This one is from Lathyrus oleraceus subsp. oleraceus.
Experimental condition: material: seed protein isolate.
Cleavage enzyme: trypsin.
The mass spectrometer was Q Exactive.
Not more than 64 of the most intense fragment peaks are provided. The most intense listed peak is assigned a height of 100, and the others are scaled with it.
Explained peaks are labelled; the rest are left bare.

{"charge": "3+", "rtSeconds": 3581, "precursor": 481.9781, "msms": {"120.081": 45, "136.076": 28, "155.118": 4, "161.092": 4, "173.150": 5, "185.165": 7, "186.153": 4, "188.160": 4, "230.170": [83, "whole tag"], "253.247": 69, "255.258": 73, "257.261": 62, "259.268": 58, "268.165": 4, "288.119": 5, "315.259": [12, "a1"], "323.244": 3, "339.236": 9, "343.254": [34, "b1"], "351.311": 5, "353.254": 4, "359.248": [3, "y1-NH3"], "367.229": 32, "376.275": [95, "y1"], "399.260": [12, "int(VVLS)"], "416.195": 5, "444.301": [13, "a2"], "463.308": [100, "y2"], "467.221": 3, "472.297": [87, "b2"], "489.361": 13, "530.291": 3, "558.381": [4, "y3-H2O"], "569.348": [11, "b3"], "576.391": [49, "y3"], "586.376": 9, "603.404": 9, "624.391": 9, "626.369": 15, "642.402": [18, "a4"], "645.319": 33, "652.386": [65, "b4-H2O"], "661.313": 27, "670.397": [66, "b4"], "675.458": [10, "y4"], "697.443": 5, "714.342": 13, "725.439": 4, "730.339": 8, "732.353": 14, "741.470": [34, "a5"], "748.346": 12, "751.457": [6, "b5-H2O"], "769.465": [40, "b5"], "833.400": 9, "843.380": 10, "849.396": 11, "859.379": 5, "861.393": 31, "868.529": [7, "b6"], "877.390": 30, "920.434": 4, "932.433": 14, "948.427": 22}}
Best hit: [TMT6plex]-LEPTVVLSK[TMT6plex]
Probability correct: 99%
Explained intensity: 50%
Bond coverage: 8 of 8
Measured neutral mass: 1442.912 Da